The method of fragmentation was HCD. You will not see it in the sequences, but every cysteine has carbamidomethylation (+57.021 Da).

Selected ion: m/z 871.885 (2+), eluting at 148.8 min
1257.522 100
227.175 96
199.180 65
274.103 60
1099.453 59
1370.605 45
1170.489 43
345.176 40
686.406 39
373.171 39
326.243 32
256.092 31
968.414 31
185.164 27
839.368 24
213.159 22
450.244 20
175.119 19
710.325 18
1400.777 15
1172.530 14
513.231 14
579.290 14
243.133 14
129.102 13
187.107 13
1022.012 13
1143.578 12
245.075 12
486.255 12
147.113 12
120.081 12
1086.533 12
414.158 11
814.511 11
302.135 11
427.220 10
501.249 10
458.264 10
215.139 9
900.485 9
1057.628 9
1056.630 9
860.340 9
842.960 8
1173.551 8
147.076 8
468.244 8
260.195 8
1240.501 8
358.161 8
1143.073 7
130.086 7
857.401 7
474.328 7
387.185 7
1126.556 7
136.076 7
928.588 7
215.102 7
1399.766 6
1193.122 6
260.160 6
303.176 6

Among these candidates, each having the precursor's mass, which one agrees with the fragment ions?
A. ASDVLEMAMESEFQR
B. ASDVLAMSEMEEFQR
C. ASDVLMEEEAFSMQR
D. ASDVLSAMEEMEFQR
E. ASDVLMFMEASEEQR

The answer is D.

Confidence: confident
Interpreted peaks:
120.08 immonium F
175.12 y1
185.16 internal VL-CO
187.11 internal DV-CO
213.16 internal VL
215.10 internal DV
256.09 b3-H2O
274.10 b3
302.14 internal SDV
303.18 y2
345.18 a4
373.17 b4
450.24 y3
468.24 b5-H2O
486.26 b5
579.29 y4
710.33 y5
839.37 y6
968.41 y7
1099.45 y8
1170.49 y9
1240.50 y10-NH3
1257.52 y10
1370.61 y11